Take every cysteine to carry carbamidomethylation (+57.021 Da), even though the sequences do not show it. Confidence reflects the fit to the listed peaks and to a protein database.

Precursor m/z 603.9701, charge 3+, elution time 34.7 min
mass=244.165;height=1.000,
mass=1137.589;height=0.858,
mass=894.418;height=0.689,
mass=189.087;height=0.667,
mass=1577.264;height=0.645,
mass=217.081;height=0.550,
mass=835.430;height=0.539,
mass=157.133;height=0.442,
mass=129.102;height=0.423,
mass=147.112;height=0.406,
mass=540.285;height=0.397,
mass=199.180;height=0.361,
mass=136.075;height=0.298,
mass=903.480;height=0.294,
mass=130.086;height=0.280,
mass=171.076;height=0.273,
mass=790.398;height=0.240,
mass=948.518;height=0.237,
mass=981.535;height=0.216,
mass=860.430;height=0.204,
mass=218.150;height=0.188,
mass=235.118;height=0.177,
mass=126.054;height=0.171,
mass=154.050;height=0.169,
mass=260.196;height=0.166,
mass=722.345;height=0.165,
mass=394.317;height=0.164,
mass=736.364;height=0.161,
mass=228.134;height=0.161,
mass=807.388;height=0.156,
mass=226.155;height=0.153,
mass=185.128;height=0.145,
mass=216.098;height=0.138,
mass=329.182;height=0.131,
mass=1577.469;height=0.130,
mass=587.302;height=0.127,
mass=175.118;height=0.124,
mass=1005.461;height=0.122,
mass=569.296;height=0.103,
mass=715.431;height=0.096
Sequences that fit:
* SELNTQPHIDTEQVAK (0.90)
Elemental formula: C76H124N22O29
Precursor mass error: -1.1 ppm
Explained intensity: 35%
Cleavages seen: 6 of 15
Neutral mass: 1808.888 Da
Fragment assignments:
  129.102 y1-H2O
  130.086 y1-NH3
  147.112 y1
  189.087 a2
  217.081 b2
  218.150 y2
  329.182 y6-H2O++
  569.296 y10++
  790.398 y7
  903.480 y8
  1137.589 y10
Another precursor seems to contribute: LIEHQDVIIK, 2+, precursor 604.35. Ions: y2 260.196, y6 715.431, b6 736.364, b7 835.430, b8 948.518, y8 981.535

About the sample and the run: The sample analysed here came from Schistosoma mansoni. Conditions of this sample: material: esophageal fragment of adult worm; time: adult, 45 days after mouse infection. Protein digestion was performed with trypsin. The data come from Q Exactive HF.